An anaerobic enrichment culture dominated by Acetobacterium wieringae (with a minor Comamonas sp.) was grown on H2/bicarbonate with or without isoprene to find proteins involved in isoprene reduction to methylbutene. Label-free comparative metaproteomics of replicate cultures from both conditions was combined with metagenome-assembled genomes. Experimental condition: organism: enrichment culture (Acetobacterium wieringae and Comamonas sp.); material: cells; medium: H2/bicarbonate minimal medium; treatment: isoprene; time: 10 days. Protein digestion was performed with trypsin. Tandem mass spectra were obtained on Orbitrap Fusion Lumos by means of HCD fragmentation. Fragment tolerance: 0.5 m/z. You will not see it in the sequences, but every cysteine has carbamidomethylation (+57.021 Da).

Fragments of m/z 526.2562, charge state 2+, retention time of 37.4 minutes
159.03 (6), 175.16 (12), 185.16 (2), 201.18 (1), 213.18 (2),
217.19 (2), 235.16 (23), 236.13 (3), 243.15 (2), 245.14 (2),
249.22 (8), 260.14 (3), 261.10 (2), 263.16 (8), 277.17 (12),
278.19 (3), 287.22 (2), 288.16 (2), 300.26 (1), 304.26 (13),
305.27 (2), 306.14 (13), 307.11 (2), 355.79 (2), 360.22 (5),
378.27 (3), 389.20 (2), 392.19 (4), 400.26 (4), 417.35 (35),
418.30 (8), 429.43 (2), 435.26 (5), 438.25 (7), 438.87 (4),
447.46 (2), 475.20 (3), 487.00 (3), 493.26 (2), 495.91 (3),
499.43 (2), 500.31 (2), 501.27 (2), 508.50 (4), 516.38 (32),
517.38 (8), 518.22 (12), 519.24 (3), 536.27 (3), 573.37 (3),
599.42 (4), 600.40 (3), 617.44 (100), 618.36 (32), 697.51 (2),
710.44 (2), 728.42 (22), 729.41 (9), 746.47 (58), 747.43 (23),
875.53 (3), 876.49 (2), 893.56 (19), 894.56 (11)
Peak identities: 175.16 y(1) +R, 304.26 y(2) +E, 417.35 y(3) +L, 516.38 y(4) +V, 617.44 y(5) +T, 746.47 y(6) +E, 893.56 y(7) +F, 159.03 b(1) +[Carbamyl]-D, 306.14 b(2) +F, 435.26 b(3) +E, 536.27 b(4) +T, 287.22 y(2)-NH3, 400.26 y(3)-NH3, 499.43 y(4)-NH3, 599.42 y(5)-H2O, 728.42 y(6)-H2O, 875.53 y(7)-H2O, 518.22 b(4)-H2O, 418.30 y(3) iso1, 519.24 b(4)-H2O iso1, 618.36 y(5) iso1, 747.43 y(6) iso1, 894.56 y(7) iso1
Matches:
1) [Carbamyl]-DFETVLER	high
Mods: carbamylation on the N-terminus
Theoretical neutral mass: 1050.4982 Da
Error: -0.3 ppm
Cleavages seen: 7 of 7
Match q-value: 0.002
Observed mass: 1050.498 Da
Order not shown by the fragments: none